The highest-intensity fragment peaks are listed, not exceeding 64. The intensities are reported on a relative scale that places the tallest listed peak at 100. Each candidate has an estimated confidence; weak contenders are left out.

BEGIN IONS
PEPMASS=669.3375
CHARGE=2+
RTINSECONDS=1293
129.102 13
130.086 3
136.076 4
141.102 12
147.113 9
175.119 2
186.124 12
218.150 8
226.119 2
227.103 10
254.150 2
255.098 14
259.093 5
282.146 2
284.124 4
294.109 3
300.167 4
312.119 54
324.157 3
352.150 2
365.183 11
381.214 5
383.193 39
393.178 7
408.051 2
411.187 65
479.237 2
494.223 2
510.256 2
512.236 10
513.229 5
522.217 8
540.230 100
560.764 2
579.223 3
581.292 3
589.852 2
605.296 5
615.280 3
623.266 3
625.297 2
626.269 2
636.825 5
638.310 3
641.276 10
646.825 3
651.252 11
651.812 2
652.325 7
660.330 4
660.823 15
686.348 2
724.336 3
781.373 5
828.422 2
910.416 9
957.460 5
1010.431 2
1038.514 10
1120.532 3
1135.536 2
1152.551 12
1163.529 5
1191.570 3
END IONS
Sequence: K[+57.0215]NKEEAAEYAK (65%); alternatively [+57.0215]-KNKEEAAEYAK (25%)
Too few site-determining ions to place the modification firmly.
Protein match: Small ribosomal subunit protein eS6 (RPS6, P62753) | Neutral mass: 1336.660 Da
Fragment matches (top candidate):
- y1-H2O, 129.102
- y1-NH3, 130.086
- immonium Y, 136.076
- y1, 147.113
- y2, 218.150
- y5-H2O^2, 282.146
- b2, 300.167
- y3, 381.214
- b8^2, 479.237
- y4, 510.256
- b9^2, 560.764
- y5, 581.292
- y6, 652.325
- precursor-H2O^2, 660.330
- precursor-NH3^2, 660.823
- b5, 686.348
- y7, 781.373
- b7, 828.422
- y8, 910.416
- b8, 957.460
- y9, 1038.514
- b9, 1120.532
- y10-NH3, 1135.536
- y10, 1152.551
- b10, 1191.570

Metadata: Sample organism: Homo sapiens. Sample conditions: material: cells; extract: anti-Flag immunoprecipitation. The digestion used trypsin. Measured on Q Exactive HF (HCD).